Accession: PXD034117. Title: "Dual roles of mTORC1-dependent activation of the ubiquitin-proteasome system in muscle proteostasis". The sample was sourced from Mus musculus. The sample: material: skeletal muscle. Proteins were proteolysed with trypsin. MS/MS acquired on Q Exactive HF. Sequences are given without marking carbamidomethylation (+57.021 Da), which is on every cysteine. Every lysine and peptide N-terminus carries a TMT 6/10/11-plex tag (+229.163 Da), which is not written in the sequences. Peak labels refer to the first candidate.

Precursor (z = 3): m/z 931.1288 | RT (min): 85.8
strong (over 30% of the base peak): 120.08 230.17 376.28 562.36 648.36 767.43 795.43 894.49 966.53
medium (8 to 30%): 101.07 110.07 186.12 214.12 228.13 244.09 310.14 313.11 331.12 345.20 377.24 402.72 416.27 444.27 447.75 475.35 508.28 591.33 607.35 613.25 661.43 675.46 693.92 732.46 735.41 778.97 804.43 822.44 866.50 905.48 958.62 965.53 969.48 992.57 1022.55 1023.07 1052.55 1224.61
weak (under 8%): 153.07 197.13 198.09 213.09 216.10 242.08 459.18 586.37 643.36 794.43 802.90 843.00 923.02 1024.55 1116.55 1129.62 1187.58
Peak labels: 101.07 -> immonium Q, 120.08 -> immonium F, 230.17 -> whole tag, 310.14 -> PPD internal, 376.28 -> y(1), 377.24 -> b(1), 508.28 -> b(2), 562.36 -> y(2), 607.35 -> b(3), 613.25 -> PPDTSD internal, 661.43 -> y(3), 732.46 -> y(4), 735.41 -> b(4), 802.90 -> y(12)++, 804.43 -> b(5)-H2O, 822.44 -> b(5), 905.48 -> b(6)-CH4SO, 969.48 -> b(6), 1052.55 -> b(7)-CH4SO, 1116.55 -> b(7), 1187.58 -> b(8)
Sequence: FMVQSM(ox)FAPPDTSDMEAVWK (very strong)
Error: +6.2 ppm
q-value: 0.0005
Source protein: Vesicle-associated membrane protein-associated protein B (Vapb, Q9QY76)
Location: 88-107
Residues whose order the peaks leave open: P9-E16